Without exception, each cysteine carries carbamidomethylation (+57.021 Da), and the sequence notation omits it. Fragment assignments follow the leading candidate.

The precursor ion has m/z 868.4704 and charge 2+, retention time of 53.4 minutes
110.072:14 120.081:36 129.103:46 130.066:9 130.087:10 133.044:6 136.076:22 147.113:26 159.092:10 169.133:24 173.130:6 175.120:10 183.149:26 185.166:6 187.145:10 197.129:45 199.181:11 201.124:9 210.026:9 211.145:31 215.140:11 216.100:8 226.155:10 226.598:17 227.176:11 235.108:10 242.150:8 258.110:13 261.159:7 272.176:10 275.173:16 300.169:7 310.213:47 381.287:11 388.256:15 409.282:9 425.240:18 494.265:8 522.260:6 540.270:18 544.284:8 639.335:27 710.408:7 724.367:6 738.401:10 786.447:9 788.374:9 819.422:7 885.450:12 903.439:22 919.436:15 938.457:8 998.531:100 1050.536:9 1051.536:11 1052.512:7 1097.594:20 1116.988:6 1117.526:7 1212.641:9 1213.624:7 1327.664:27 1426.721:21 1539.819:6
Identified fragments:
147.11 y_1+ +K
275.17 y_3+ +GA
388.26 y_4+ +I
786.45 y_8+
998.53 y_10+ +PD
1097.59 y_11+ +V
1212.64 y_12+ +D
1327.66 y_13+ +D
1426.72 y_14+ +V
1539.82 y_15+ +L
197.13 b_2+ +VP
310.21 b_3+ +L
409.28 b_4+ +V
639.34 b_6+ +DD
738.40 b_7+ +V
129.10 y_1-H2O+
130.09 y_1-NH3+
201.12 y_2-NH3+
169.13 a_2+
381.29 a_4+
710.41 a_7+
183.15 internal PL-CO
199.18 internal LI-CO
211.15 internal PL
227.18 internal LI
242.15 internal IGA
425.24 internal PLVD
540.27 internal PLVDD
Match: VPLVDDVPDNGNLIGAK
Confidence: almost certain, 99%
Modified residues: none
Calculated monoisotopic mass: 1734.9152 Da
Matched intensity: 62%
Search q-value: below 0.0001
Neutral mass: 1734.926 Da
Order not fixed by the main ion series: V1-P2, P8-D9, N10-L13, G15-A16

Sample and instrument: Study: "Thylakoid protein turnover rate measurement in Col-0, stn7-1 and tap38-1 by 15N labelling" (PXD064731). The material is from Arabidopsis thaliana. Experimental condition: strain: Col-0; genotype: wild type; treatment: 15N metabolic labelling. The protease used was trypsin. How were the spectra acquired? On Orbitrap Exploris 240, using HCD.